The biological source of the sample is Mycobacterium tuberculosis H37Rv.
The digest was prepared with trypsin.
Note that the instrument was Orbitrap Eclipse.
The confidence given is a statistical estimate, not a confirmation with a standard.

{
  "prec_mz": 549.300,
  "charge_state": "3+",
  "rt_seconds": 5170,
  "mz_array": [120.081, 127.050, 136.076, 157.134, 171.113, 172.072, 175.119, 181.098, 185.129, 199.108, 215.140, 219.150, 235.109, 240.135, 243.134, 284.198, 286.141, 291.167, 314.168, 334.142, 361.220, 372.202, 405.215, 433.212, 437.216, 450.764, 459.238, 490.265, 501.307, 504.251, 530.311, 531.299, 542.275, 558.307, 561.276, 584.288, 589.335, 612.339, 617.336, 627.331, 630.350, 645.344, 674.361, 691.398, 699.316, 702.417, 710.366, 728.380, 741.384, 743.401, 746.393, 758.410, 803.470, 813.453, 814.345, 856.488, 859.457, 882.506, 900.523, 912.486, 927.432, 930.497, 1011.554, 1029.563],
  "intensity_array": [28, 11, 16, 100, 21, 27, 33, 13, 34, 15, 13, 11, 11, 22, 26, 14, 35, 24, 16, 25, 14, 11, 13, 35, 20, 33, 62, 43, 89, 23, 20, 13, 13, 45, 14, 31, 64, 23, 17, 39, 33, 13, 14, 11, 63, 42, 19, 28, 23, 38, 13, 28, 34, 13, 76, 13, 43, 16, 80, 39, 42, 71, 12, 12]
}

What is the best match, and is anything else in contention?
AIVADFVATQEPIGSK (prob. 99%)

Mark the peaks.
291.17 = y3 +GSK, 501.31 = y5 +PI, 630.35 = y6 +E, 758.41 = y7 +Q, 859.46 = y8 +T, 930.50 = y9 +A, 1029.56 = y10 +V, 185.13 = b2 +AI, 284.20 = b3 +V, 617.34 = b6 +ADF, 612.34 = y6-H2O, 741.38 = y7-NH3, 912.49 = y9-H2O, 1011.55 = y10-H2O, 157.13 = a2, 589.34 = a6, 286.14 = VAD internal, 334.14 = ADF internal, 433.21 = VADF internal, 120.08 = Imm-F

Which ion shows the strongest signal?
Peak at m/z 157.134, assigned a2: the first 2 residues (AI), charge 1+, minus CO.

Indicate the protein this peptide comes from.
Heat-inducible transcription repressor HrcA (hrcA, P9WMK3), residues 14 to 29.

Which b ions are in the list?
b2, b3 and b6.

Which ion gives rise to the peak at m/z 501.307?
What appears at m/z 501.307 is y5, namely the last 5 residues (PIGSK), charge 1+.